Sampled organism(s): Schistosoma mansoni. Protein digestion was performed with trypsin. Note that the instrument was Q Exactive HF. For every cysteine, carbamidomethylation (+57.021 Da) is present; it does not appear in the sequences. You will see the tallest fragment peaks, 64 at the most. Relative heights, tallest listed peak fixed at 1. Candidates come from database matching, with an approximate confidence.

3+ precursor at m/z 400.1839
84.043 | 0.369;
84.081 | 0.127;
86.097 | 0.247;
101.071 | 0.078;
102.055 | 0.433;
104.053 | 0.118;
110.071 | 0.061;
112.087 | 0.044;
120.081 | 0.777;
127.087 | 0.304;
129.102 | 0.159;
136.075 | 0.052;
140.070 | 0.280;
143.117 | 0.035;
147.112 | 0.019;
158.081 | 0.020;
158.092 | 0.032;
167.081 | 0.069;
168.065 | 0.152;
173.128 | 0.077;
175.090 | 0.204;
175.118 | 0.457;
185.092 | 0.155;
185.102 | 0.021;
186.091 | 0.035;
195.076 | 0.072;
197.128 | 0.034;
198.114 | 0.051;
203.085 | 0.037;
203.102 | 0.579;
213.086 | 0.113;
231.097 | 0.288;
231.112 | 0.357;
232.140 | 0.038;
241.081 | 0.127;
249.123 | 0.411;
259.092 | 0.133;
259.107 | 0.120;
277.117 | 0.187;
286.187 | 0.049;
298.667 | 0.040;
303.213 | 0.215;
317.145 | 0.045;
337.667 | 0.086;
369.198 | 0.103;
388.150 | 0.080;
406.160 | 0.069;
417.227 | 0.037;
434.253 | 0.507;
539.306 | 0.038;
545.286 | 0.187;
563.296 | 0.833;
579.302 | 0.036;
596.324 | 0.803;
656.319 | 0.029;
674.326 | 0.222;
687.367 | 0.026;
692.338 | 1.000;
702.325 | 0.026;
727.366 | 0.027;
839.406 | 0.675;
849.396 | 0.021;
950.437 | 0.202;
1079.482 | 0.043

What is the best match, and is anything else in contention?
TEEFEEMKR
Probability: 99%
Lower-ranked matches: n/a

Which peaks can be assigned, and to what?
84.043	imm(E-H2O)
84.081	imm(K-NH3)
102.055	imm(E)
104.053	imm(M)
112.087	imm(R-NH3)
120.081	imm(F)
158.092	y1-NH3
175.118	y1
203.102	a2
213.086	b2-H2O
231.097	b2
241.081	int(EE-H2O)
249.123	int(EF-CO)
259.092	int(EE)
259.107	int(EF-H2O)
277.117	int(EF)
286.187	y2-NH3
303.213	y2
337.667	y5-H2O^2
388.150	int(EEF-H2O)
406.160	int(EEF)
417.227	y3-NH3
434.253	y3
545.286	y4-H2O
563.296	y4
674.326	y5-H2O
692.338	y5
839.406	y6
950.437	y7-H2O
1079.482	y8-H2O

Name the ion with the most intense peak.
The identity of the m/z 692.338 peak is y5: the last 5 residues (EEMKR), charge 1+.

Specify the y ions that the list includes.
y1, y2, y3, y4, y5 and y6.

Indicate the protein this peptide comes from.
Paramyosin (P06198), residues 299 to 307; it is shared, with other genes numbering 1.

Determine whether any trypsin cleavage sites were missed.
Yes, 1: after K8.